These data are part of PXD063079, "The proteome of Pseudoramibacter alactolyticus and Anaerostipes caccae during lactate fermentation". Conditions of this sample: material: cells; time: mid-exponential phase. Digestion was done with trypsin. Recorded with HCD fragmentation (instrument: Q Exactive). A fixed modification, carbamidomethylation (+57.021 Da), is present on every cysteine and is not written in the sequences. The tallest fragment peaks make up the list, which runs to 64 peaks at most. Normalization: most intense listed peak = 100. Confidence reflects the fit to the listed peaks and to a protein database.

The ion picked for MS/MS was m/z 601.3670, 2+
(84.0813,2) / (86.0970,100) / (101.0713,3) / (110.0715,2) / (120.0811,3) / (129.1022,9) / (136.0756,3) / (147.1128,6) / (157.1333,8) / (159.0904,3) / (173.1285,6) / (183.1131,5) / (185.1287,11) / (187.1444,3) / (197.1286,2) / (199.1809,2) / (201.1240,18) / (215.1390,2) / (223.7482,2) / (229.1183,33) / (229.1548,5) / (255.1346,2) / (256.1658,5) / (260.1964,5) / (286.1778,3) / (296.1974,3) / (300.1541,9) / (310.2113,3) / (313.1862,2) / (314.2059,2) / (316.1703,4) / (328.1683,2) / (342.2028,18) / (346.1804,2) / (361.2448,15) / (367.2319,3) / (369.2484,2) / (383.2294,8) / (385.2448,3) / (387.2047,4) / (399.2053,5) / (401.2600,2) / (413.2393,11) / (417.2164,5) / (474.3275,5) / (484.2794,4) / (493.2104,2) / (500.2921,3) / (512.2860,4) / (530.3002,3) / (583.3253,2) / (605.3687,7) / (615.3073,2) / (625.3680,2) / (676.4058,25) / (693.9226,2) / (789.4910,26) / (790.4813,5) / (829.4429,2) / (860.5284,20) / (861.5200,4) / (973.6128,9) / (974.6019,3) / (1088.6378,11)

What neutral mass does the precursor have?
1200.719 Da; that is (m/z − 1.00728) times 2.

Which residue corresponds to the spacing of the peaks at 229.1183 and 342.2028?
Observed difference: 113.0845. Matching residue: leucine or isoleucine (L/I). Residue mass: 113.0841.

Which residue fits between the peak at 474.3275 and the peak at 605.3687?
The residue matching the gap of 131.0412 is methionine (M), residue mass 131.0405.

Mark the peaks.
147.1128 y1 +K | 260.1964 y2 +L | 361.2448 y3 +T | 474.3275 y4 +I | 605.3687 y5 +M | 676.4058 y6 +A | 789.4910 y7 +I | 860.5284 y8 +A | 973.6128 y9 +L | 1088.6378 y10 +D | 229.1183 b2 +ID | 342.2028 b3 +L | 413.2393 b4 +A | 129.1022 y1-H2O | 201.1240 a2 | 314.2059 a3 | 385.2448 a4 | 157.1333 int LA-CO | 185.1287 int LA | 187.1444 int IT-CO | 197.1286 int IT-H2O | 215.1390 int IT | 256.1658 int AIA | 300.1541 int DLA | 316.1703 int IAM | 328.1683 int MIT-H2O | 346.1804 int MIT | 369.2484 int LAIA | 387.2047 int AIAM | 417.2164 int AMIT | 84.0813 imm. K-NH3 | 86.0970 imm. L/I

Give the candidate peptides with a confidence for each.
IDLAIAMITLK
Confidence in the match: 99%

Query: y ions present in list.
y1, y2, y3, y4, y5, y6, y7, y8, y9 and y10.

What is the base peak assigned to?
m/z 86.0970 corresponds to imm. L/I, i.e. the immonium ion of leucine or isoleucine.